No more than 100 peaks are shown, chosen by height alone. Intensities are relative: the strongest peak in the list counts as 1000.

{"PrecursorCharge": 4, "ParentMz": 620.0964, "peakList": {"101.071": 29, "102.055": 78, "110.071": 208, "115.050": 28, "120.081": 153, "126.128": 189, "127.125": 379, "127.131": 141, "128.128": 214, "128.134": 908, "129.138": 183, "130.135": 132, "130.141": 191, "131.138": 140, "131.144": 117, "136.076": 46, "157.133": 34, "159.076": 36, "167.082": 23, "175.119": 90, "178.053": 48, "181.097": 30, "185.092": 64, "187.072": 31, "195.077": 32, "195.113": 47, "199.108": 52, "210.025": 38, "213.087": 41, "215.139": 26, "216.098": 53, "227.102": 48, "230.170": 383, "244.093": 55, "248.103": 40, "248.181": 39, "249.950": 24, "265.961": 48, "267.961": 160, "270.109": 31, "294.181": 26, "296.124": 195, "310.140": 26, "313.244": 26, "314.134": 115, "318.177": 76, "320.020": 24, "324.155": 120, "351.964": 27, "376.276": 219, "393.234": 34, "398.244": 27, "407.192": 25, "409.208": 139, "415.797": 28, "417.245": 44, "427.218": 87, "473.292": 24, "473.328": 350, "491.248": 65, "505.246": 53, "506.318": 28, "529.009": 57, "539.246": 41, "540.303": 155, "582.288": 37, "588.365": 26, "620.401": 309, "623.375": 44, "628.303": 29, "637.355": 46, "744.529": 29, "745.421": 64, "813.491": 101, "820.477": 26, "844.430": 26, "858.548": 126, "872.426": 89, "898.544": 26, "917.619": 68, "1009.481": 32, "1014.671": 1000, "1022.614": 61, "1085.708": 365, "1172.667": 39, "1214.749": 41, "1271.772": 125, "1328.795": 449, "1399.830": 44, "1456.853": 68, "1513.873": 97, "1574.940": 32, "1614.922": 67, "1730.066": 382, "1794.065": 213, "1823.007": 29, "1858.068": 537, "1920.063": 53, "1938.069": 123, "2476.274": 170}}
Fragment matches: Imm-E = 102.055 | int(GG) = 115.050 | reporter = 126.128 | reporter = 127.125 | reporter = 127.131 | reporter = 128.128 | reporter = 128.134 | reporter = 129.138 | reporter = 130.135 | reporter = 130.141 | reporter = 131.138 | reporter = 131.144 | int(TG) = 159.076 | int(PT-H2O) = 181.097 | a2 = 185.092 | int(GE) = 187.072 | b2-H2O = 195.077 | int(PP) = 195.113 | int(PT) = 199.108 | b2 = 213.087 | int(TL) = 215.139 | int(TGG) = 216.098 | int(PE) = 227.102 | cleaved tag = 230.170 | int(GGE) = 244.093 | b3-H2O = 296.124 | b3 = 314.134 | int(PPE) = 324.155 | y1 = 376.276 | b4-H2O = 409.208 | y3^2 = 415.797 | b4 = 427.218 | y2 = 473.328 | int(PPETGG) = 539.246 | b5 = 540.303 | b6 = 637.355 | y4 = 917.619 | y5 = 1014.671 | y6 = 1085.708 | y20-H2O^2 = 1172.667 | y7 = 1214.749 | y8 = 1271.772 | y9 = 1328.795 | y10 = 1399.830 | y11 = 1456.853 | y12 = 1513.873 | y13 = 1614.922 | y15-H2O = 1823.007 | y16-H2O = 1920.063 | y16 = 1938.069
First choice: DPTLLPPETGGAGGEAPSK[TMT6plex]PK[TMT6plex]
Estimated confidence: 0.99
Elemental formula: C104[13C]8H183N25[15N]2O35 | Theoretical neutral mass: 2476.3579 Da | Mass error: -0.6 ppm | Explained intensity: 66% | Backbone bonds with an ion: 18 of 20 | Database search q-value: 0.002 | Taxon: Homo sapiens | Neutral mass: 2476.356 Da | Stretches of unproven order: D1-P2, P7-E8

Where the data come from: Sample: Homo sapiens. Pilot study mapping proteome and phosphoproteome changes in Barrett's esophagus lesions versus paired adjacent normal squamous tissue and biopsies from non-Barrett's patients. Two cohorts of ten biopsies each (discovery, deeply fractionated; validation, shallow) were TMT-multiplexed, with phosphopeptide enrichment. Sample conditions: material: esophageal biopsy; multiplexed: Barrett's esophagus, paired adjacent normal and non-Barrett's control biopsies. The digestion used trypsin. Run on Q Exactive HF-X. The software merged each recognised isotope cluster into one peak at charge 1.